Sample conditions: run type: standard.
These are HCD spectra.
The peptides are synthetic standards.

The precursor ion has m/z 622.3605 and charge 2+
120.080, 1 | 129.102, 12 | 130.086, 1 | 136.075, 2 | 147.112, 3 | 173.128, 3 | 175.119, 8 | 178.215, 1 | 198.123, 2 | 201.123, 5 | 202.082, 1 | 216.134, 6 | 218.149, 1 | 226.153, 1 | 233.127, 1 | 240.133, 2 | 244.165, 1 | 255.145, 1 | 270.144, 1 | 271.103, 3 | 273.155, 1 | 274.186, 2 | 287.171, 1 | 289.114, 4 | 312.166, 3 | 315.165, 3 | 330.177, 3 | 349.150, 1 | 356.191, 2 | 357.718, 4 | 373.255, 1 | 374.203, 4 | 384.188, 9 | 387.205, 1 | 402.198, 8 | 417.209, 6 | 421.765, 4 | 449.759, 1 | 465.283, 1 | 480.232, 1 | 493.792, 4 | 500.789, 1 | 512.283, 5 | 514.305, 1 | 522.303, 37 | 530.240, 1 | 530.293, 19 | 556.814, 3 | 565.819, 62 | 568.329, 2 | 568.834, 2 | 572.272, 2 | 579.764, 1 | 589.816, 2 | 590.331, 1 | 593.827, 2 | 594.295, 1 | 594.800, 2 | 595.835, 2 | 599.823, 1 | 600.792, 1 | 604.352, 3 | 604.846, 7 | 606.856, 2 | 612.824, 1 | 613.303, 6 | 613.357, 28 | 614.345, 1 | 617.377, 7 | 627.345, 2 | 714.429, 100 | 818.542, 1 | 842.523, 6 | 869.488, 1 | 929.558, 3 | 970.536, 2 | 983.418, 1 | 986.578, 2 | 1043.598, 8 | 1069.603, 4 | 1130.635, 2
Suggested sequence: ISGGSKPPFVVR
Estimated confidence: near certain, 99%
Intensity explained: 81%
Measured neutral mass: 1242.706 Da
Ions assigned: immonium F at 120.080, a2 at 173.128, y1 at 175.119, internal SK-H2O at 198.123, b2 at 201.123, internal SGG at 202.082, internal SK at 216.134, internal KP at 226.153, b3-H2O at 240.133, internal GSK-H2O at 255.145, internal GSK at 273.155, y2 at 274.186, a4 at 287.171, internal SGGS at 289.114, b4 at 315.165, internal GGSK at 330.177, y6++ at 357.718, y3 at 373.255, a5 at 374.203, b5-H2O at 384.188, b5 at 402.198, y7++ at 421.765, y8++ at 465.283, y9++ at 493.792, b6-H2O at 512.283, y10++ at 522.303, b6 at 530.293, y11-H2O++ at 556.814, y11++ at 565.819, precursor-H2O++ at 613.357, y5 at 617.377, b7 at 627.345, y6 at 714.429, y7 at 842.523, y8 at 929.558, b10 at 970.536, y9 at 986.578, y10 at 1043.598, b11 at 1069.603, y11 at 1130.635